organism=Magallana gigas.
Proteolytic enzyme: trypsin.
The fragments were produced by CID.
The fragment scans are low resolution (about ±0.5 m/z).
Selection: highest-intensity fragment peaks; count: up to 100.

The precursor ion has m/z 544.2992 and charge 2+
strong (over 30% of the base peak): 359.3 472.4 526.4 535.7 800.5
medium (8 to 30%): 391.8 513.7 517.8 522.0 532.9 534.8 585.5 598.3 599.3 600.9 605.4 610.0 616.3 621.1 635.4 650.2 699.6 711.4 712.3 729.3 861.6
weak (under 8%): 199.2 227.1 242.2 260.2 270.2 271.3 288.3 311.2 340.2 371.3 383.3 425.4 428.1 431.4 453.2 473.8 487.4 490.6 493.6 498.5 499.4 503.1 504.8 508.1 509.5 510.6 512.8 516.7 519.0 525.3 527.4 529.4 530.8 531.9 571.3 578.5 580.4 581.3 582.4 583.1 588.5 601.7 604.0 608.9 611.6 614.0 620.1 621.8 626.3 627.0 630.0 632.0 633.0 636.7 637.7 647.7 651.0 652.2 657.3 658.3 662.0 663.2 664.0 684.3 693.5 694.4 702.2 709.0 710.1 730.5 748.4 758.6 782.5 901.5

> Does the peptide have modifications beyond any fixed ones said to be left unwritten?
No, none to report.

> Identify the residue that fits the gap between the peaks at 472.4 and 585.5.
The step is 113.1; leucine or isoleucine (L/I) has residue mass 113.1 and matches it.

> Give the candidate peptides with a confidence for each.
WTTNLLPSR [high, 99%]

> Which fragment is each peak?
260.2: a_2; 288.3: b_2; 359.3: y_3; 371.3: b_3-H2O; 391.8: y_7-H2O++; 472.4: y_4; 535.7: precursor-H2O++; 585.5: y_5; 598.3: b_5-H2O; 599.3: b_5-NH3; 616.3: b_5; 699.6: y_6; 729.3: b_6; 730.5: b_6 M+1; 782.5: y_7-H2O; 800.5: y_7

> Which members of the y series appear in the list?
y3, y4, y5, y6 and y7.

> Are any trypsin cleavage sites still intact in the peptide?
The peptide contains none.